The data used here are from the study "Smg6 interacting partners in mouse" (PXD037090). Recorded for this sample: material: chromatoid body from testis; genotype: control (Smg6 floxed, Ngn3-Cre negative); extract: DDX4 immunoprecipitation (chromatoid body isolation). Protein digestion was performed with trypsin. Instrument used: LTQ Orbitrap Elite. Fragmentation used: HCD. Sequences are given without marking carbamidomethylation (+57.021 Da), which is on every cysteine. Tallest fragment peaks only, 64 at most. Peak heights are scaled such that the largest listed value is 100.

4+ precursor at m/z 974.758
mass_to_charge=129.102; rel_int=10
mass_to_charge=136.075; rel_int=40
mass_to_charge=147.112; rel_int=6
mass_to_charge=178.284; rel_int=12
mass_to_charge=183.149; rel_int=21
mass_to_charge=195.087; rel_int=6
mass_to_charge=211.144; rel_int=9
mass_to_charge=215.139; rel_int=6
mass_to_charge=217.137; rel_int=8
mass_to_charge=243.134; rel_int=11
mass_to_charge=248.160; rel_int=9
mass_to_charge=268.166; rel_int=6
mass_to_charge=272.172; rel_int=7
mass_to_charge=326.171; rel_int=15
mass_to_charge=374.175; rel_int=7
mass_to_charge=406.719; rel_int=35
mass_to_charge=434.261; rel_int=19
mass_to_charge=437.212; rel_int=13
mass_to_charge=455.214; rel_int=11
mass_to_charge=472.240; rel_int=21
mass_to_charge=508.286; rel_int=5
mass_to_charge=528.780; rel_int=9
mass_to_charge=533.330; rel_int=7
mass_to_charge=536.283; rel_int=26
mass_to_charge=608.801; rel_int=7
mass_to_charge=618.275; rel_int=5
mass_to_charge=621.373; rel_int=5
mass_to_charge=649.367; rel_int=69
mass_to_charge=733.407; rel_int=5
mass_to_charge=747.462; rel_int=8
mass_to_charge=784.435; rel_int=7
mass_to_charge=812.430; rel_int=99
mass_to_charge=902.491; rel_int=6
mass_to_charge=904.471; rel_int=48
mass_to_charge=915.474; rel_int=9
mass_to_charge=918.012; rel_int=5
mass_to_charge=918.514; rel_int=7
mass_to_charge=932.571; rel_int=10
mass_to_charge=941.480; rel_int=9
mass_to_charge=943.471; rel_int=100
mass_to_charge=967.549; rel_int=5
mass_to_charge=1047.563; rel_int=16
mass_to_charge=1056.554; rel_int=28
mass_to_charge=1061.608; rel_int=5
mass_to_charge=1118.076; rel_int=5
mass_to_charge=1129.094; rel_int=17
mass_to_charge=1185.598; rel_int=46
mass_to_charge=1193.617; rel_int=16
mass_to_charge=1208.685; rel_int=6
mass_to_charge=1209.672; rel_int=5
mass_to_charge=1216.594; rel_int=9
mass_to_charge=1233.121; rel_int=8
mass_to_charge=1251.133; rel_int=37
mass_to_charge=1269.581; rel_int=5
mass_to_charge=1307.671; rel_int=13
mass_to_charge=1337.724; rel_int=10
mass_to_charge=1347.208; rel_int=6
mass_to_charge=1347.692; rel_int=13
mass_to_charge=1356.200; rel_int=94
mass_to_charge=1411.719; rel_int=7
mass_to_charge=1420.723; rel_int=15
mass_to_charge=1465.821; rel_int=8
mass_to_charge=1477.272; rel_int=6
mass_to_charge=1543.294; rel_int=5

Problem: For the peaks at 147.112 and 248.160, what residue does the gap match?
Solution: The gap is 101.048, which matches threonine (T), residue mass 101.048.

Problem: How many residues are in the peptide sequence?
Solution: The peptide is 33 residues long.

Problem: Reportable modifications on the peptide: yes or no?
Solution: No, there is none to report.

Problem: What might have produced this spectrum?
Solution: HGLEVIYMIEPIDEYCVQQLKEFEGKTLVSVTK
Confidence: highly likely

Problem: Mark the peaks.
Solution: [(129.102, "y1-H2O"), (136.075, "Y immonium"), (147.112, "y1"), (183.149, "int PI-CO"), (195.087, "b2"), (211.144, "int PI"), (215.139, "int TL"), (243.134, "int LE"), (248.160, "y2"), (326.171, "int PID"), (374.175, "int MIE"), (406.719, "b7²⁺"), (434.261, "y4"), (437.212, "b4"), (455.214, "int EPID"), (472.240, "b8²⁺"), (508.286, "a5"), (528.780, "b9²⁺"), (533.330, "y5"), (536.283, "b5"), (618.275, "int PIDEY"), (621.373, "a6"), (649.367, "b6"), (733.407, "y13²⁺"), (747.462, "y7"), (784.435, "a7"), (812.430, "b7"), (904.471, "y23³⁺"), (915.474, "a8"), (918.012, "y16²⁺"), (918.514, "y16²⁺ 13C"), (932.571, "y9"), (943.471, "b8"), (967.549, "y17²⁺"), (1047.563, "y18²⁺"), (1056.554, "b9"), (1061.608, "y10"), (1129.094, "y19²⁺"), (1185.598, "b10"), (1193.617, "y20²⁺"), (1208.685, "y11"), (1251.133, "y21²⁺"), (1307.671, "y22²⁺"), (1337.724, "y12"), (1347.208, "y23-H2O²⁺"), (1347.692, "y23-NH3²⁺"), (1356.200, "y23²⁺"), (1411.719, "y24-H2O²⁺"), (1420.723, "y24²⁺"), (1465.821, "y13"), (1477.272, "y25²⁺")]

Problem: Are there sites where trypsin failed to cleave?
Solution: Missed cleavage count: 2; located after K21 and K26.